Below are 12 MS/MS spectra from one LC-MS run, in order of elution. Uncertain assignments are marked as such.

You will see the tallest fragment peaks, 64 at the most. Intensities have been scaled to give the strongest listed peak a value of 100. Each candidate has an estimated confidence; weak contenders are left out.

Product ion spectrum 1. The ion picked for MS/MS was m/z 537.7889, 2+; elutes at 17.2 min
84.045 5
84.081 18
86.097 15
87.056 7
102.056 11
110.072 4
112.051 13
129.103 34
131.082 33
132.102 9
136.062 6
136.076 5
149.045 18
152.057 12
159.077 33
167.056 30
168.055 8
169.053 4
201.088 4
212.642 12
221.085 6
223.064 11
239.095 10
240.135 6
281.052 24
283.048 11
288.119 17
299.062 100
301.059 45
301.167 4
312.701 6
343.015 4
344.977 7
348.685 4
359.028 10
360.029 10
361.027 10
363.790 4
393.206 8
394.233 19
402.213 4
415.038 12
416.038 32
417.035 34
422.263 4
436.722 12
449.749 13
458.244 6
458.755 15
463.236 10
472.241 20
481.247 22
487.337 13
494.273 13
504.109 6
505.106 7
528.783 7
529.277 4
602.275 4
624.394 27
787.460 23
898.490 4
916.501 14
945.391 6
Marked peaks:
a2 131.082
b2 159.077
y5 624.394
y6 787.460
b8^2 472.241
y6^2 394.233
immonium K-17 84.081
b3 288.119
y7^2 458.755
immonium L/I 86.097
y7 916.501
y8^2 494.273
y4 487.337
y7-18^2 449.749
b7^2 436.722
immonium E 102.056
b8-18^2 463.236
y1 132.102
precursor-18^2 528.783
y5^2 312.701
immonium Y 136.076
immonium E-18 84.045
immonium H 110.072
precursor-17^2 529.277
y7-18 898.490
internal HRK 422.263
Rank 1: SAEYHRKAL (very strong)
Chemical formula: C47H75N15O14 | Calculated mass: 1073.5618 Da | Stretches of unproven order: R6-K7

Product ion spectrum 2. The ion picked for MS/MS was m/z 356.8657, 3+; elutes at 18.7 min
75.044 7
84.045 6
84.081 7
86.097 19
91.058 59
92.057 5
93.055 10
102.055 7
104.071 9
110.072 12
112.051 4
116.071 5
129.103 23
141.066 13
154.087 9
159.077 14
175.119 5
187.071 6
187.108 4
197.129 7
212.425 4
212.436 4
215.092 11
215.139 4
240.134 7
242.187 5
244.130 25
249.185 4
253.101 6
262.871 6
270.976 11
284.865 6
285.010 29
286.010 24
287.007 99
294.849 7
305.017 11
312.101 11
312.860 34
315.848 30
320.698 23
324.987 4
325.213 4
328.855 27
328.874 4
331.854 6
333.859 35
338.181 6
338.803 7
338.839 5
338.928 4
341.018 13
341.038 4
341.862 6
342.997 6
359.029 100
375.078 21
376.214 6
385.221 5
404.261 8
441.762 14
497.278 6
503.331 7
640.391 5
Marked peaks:
y5^2 320.698
immonium L/I 86.097
y7^2 441.762
a2 159.077
immonium H 110.072
y3 404.261
immonium K-17 84.081
y4 503.331
immonium E 102.055
y6-18^2 376.214
b2 187.071
immonium E-18 84.045
y8-18^2 497.278
y5 640.391
y6^2 385.221
y1 175.119
Rank 1: GEIEHVTKR (strong)
Chemical formula: C45H77N15O15 | Calculated mass: 1067.5724 Da | Stretches of unproven order: G1-E2, T7-K8

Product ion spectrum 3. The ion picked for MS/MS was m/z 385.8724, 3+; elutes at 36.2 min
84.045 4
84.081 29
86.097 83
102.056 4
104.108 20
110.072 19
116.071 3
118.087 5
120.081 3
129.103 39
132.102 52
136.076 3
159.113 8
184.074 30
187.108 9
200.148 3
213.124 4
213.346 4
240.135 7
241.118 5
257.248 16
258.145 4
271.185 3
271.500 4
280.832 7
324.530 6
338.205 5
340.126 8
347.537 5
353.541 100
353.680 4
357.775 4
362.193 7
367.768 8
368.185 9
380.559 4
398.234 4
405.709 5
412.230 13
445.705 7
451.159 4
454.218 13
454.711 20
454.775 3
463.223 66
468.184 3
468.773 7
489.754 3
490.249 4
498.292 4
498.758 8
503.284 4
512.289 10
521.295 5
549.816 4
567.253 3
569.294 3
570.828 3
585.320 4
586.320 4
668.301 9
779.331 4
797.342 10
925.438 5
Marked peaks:
immonium L/I 86.097
b8^2 463.223
y1 132.102
immonium K-17 84.081
b8-17^2 454.711
immonium H 110.072
b8-18^2 454.218
internal HSD 340.126
b2-18 240.135
b6^2 362.193
b7^2 405.709
b2-17 241.118
b8 925.438
b5 586.320
immonium E 102.056
immonium E-18 84.045
b2 258.145
b6-17^2 353.680
internal QHSD 468.184
b5-17 569.294
Rank 1: KETVQHSDVL (very strong)
Chemical formula: C49H82N14O18 | Calculated mass: 1154.5932 Da | Stretches of unproven order: K1-E2, T3-Q5

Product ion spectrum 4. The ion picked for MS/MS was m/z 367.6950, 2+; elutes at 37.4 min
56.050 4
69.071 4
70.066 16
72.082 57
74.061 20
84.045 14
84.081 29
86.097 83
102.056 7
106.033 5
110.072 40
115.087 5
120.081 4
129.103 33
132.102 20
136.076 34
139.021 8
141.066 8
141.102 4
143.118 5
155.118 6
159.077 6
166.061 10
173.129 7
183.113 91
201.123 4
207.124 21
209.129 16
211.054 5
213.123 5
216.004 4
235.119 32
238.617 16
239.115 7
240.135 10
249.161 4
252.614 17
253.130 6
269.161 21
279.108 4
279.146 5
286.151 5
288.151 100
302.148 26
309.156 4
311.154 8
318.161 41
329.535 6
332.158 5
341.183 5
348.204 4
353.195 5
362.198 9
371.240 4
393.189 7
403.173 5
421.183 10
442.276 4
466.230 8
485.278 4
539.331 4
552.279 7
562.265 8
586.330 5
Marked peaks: no ion series assigned
Rank 1: no confident match

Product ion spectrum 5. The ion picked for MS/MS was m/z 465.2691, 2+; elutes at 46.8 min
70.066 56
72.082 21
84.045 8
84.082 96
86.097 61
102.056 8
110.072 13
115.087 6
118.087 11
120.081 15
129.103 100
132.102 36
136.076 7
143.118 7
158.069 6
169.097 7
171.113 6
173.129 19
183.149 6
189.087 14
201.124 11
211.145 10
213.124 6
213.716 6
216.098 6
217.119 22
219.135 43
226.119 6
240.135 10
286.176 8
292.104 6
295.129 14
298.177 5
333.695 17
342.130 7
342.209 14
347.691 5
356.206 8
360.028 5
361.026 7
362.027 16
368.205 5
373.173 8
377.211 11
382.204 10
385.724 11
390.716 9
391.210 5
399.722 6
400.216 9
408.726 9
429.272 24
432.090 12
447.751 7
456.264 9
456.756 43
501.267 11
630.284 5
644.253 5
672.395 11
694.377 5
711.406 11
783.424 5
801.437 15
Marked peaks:
immonium K-17 84.082
immonium L/I 86.097
immonium P 70.066
y2 219.135
precursor-17^2 456.756
y1 132.102
y4 429.272
y7 801.437
b4 501.267
y6 672.395
b6 711.406
y2-18 201.124
b2-18 240.135
b7-18^2 390.716
precursor-18^2 456.264
immonium E 102.056
b3 373.173
b6^2 356.206
immonium E-18 84.045
b7^2 399.722
b7-17^2 391.210
internal PLS 298.177
b6-17^2 347.691
y7-18 783.424
b6-17 694.377
Rank 1: KEDKPLSL (very strong)
Chemical formula: C41H72N10O14 | Calculated mass: 928.5229 Da | Stretches of unproven order: P5-L6

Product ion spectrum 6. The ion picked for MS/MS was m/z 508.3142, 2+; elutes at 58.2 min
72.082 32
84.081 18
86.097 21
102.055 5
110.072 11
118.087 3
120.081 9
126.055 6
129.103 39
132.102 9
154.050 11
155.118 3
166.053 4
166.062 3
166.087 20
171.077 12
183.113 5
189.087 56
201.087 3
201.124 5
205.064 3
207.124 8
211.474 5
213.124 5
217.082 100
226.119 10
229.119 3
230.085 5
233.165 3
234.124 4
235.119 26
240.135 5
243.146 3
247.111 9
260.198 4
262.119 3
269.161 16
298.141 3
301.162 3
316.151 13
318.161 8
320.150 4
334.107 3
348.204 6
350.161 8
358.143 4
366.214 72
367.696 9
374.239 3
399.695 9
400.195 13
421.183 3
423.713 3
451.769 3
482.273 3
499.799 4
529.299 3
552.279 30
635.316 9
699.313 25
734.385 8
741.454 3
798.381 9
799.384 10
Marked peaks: no ion series assigned
Rank 1: not identified
Seems to contain ions of: SEVM[Oxidation]GEPHL, charge 2, m/z 507.73; its peaks: y1 132.102, b2 217.082, y2 269.161, b3 316.151, y3 366.214, y5 552.279, y6 699.313, y7 798.381

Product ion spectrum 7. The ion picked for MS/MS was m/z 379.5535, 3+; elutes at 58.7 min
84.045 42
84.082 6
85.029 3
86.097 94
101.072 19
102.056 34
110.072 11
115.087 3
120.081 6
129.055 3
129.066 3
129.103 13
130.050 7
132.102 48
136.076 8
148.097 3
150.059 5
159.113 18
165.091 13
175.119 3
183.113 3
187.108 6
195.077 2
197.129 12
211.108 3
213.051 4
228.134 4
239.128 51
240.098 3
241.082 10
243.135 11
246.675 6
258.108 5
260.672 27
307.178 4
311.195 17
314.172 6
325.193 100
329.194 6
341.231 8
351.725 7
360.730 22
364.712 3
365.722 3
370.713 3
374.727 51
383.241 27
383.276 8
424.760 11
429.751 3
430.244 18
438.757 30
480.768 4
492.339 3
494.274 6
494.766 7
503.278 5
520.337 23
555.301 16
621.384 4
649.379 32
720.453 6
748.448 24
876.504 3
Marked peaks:
b5^2 325.193
immonium L/I 86.097
b6^2 374.727
y1 132.102
immonium E-18 84.045
immonium E 102.056
b5 649.379
b7^2 438.757
b4^2 260.672
b6 748.448
b4 520.337
immonium Q 101.072
b7-17^2 430.244
y2-18 243.135
immonium H 110.072
b3 383.276
b8-17^2 494.766
a6 720.453
b8-18^2 494.274
internal QE 258.108
b8^2 503.278
a5 621.384
internal VQ 228.134
b7 876.504
b7-18^2 429.751
a4 492.339
b6-18^2 365.722
internal QE-18 240.098
Rank 1: RLLHEVQEL (very strong)
Chemical formula: C50H85N15O15 | Calculated mass: 1135.6350 Da | Stretches of unproven order: R1-L3

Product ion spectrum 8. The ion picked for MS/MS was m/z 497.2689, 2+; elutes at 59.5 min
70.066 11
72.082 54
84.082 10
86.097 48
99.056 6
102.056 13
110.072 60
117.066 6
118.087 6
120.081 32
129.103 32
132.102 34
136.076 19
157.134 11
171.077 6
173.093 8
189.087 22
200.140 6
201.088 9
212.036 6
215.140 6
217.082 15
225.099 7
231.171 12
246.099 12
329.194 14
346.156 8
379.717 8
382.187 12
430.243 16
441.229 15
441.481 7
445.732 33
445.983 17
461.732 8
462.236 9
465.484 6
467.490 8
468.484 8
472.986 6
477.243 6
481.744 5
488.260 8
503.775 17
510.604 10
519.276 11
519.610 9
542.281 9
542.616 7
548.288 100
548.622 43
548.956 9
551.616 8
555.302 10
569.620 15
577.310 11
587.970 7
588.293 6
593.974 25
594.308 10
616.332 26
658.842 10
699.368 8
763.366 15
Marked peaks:
immonium V 72.082
immonium L/I 86.097
y1 132.102
b6 616.332
b7 763.366
immonium E 102.056
y2 231.171
b7^2 382.187
immonium K-17 84.082
precursor-18^2 488.260
b7-64 699.368
Rank 1: KETTGVM[Oxidation]VL (strong)
Chemical formula: C42H76N10O15S | Calculated mass: 992.5212 Da | Stretches of unproven order: K1-V6

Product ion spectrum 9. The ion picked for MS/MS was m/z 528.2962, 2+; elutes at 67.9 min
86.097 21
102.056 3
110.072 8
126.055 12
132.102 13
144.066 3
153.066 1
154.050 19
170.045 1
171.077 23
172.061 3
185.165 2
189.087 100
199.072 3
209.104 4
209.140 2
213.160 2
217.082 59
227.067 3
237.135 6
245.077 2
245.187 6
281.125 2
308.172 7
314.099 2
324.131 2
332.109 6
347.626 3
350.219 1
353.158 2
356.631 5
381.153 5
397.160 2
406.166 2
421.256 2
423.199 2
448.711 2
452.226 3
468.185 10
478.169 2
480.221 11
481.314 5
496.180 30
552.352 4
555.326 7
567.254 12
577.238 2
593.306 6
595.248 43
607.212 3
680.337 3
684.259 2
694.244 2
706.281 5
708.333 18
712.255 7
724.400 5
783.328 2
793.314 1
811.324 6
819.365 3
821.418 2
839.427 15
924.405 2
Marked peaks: no ion series assigned
Rank 1: unidentified

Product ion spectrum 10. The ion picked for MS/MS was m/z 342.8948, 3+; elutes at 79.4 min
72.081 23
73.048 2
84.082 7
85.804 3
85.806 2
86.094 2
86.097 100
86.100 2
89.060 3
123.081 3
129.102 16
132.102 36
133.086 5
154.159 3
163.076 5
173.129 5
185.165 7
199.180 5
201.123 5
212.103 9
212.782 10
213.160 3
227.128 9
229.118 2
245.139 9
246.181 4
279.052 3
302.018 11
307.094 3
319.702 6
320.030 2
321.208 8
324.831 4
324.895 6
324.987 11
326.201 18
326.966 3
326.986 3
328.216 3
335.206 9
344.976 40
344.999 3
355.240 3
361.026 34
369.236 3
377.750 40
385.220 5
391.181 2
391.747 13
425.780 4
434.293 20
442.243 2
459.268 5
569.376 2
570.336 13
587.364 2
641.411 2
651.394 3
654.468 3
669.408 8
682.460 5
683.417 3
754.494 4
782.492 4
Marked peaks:
immonium L/I 86.097
y1 132.102
immonium V 72.081
b6-18^2 326.201
b5 570.336
b7^2 391.747
b6^2 335.206
b6 669.408
immonium K-17 84.082
b3 385.220
a7 754.494
b7 782.492
b6-18 651.394
a6 641.411
b4 442.243
Rank 1: RLDGKVIIL (very strong)
Chemical formula: C47H87N13O12 | Calculated mass: 1025.6597 Da | Stretches of unproven order: R1-D3

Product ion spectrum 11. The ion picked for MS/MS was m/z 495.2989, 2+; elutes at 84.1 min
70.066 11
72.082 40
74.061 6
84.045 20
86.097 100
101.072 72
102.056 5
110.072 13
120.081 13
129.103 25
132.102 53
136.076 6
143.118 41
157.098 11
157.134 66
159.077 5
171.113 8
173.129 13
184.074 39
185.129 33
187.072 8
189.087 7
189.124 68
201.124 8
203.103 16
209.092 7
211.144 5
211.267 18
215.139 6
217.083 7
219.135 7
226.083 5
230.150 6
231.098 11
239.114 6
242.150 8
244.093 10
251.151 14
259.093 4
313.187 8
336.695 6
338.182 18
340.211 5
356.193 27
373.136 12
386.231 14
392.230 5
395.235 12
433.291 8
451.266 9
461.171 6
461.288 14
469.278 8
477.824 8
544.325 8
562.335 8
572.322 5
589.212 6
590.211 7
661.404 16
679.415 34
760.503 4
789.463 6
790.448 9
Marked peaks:
immonium L/I 86.097
y1 132.102
immonium E-18 84.045
a2 203.103
b2 231.098
a1 74.061
immonium E 102.056
Rank 1: TETLALTKL (very weak)

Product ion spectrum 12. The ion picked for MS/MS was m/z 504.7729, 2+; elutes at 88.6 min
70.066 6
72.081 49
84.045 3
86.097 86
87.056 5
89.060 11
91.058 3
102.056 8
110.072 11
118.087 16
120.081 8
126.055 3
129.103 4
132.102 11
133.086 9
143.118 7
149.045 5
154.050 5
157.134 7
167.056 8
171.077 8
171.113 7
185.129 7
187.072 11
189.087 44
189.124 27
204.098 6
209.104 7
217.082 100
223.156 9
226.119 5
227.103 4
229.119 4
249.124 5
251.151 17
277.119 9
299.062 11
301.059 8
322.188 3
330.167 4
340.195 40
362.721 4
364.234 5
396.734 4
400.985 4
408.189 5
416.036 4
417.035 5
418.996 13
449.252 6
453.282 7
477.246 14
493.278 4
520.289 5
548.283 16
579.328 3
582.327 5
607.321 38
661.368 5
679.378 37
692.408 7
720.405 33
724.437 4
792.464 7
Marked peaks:
b2 217.082
immonium L/I 86.097
a2 189.087
y3 340.195
y6 679.378
internal LH 251.151
internal PELHA 548.283
internal PELH 477.246
immonium H 110.072
y1 132.102
internal LH-28 223.156
immonium E 102.056
y4 453.282
internal HA 209.104
y2-18 185.129
y7 792.464
immonium P 70.066
y6-18 661.368
y5 582.327
b3 330.167
internal PE 227.103
y7^2 396.734
y3-18 322.188
immonium E-18 84.045
Rank 1: SELPELHAL (very strong)
Chemical formula: C45H73N11O15 | Calculated mass: 1007.5288 Da | Stretches of unproven order: S1-E2, H7-A8

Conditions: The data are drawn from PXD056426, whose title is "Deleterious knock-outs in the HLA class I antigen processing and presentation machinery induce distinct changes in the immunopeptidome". Derived from Homo sapiens. Protease treatment was omitted before the peptides were measured. Instrument and fragmentation method: Q Exactive HF, HCD.